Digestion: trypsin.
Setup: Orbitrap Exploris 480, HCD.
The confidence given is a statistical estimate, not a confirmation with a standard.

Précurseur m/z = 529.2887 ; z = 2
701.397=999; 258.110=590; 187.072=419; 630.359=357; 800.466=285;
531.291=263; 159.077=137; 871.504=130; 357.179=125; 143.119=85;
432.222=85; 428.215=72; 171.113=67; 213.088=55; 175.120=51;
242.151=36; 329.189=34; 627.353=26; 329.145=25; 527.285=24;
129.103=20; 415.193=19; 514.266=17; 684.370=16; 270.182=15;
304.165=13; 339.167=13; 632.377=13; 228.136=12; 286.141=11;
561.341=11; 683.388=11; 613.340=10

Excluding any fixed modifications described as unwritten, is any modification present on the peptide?
Nope.

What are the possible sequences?
DAAVAVVQER
Reliability: 0.99

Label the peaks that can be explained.
  143.119 internal AV-CO
  159.077 a2
  171.113 internal AV
  175.120 y1
  187.072 b2
  228.136 internal VQ
  242.151 internal AAV
  258.110 b3
  270.182 internal VAV
  304.165 y2
  339.167 b4-H2O
  357.179 b4
  415.193 y3-NH3
  428.215 b5
  432.222 y3
  514.266 y4-NH3
  527.285 b6
  531.291 y4
  630.359 y5
  683.388 y6-H2O
  684.370 y6-NH3
  701.397 y6
  800.466 y7
  871.504 y8